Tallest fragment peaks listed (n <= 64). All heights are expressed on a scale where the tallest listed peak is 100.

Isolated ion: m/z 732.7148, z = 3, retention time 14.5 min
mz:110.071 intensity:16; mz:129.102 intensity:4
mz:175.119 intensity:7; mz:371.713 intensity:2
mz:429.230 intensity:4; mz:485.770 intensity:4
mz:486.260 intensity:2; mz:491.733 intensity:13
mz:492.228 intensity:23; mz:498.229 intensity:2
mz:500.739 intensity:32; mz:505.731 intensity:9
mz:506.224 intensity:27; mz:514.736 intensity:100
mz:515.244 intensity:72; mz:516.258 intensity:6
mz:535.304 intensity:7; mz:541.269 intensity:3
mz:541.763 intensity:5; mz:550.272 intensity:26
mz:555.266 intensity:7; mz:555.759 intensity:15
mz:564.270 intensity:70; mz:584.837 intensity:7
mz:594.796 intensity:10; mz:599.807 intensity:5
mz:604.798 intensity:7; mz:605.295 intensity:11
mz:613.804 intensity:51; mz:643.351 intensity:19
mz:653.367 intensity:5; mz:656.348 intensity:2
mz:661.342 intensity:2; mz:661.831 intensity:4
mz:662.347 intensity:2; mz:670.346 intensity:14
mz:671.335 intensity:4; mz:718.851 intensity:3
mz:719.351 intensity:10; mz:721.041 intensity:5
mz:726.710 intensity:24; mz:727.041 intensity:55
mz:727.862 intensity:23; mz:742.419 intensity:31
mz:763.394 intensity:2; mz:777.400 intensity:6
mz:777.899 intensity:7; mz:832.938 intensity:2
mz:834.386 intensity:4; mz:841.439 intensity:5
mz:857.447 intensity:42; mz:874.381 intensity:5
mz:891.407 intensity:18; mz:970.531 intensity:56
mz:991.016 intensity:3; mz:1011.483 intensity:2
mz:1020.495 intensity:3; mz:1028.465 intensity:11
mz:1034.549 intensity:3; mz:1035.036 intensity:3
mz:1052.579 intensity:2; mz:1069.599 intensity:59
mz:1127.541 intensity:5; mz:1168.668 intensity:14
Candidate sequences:
1) QSGGRGQYGHVVIDVKPNER: 0.99
Formula: C93H150N32O30; Matched intensity: 77%; Precursor neutral mass: 2195.123 Da
Matched peaks: b_10++ = 514.736, b_11++ = 564.270, y_9 = 1069.599, y_8 = 970.531, precursor-NH3+++ = 727.041, b_12++ = 613.804, y_7 = 857.447, y_6 = 742.419, b_10-NH3++ = 506.224, precursor-H2O+++ = 726.710, b_14++ = 727.862, y_5 = 643.351, b_9 = 891.407, imm. H = 110.071, b_11-NH3++ = 555.759, b_13++ = 670.346, y_10 = 1168.668, b_12-NH3++ = 605.295, b_10 = 1028.465, b_14-NH3++ = 719.351, b_10-H2O++ = 505.731, y_9++ = 535.304, y_1 = 175.119, b_11-H2O++ = 555.266, b_15++ iso1 = 777.899, y_10++ = 584.837, b_12-H2O++ = 604.798, b_15++ = 777.400, b_16++ = 841.439, b_11 = 1127.541, b_9-NH3 = 874.381, y_11++ = 653.367, y_8++ = 485.770, b_8 = 834.386, b_13-NH3++ = 661.831, y_7++ = 429.230, y_18++ = 991.016, b_14-H2O++ = 718.851, y_6++ = 371.713, y_4-NH3 = 498.229, y_9-NH3 = 1052.579, b_13-H2O++ = 661.342

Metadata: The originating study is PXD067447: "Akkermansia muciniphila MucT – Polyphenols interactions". The sample under study is from Akkermansia muciniphila ATCC BAA-835. The sample: strain: MucT (ATCC BAA-835); material: cells; medium: basal medium; treatment: vehicle control; time: 21 h. Cleaved with trypsin. Fragment spectra were generated by HCD and measured on Orbitrap Exploris 480.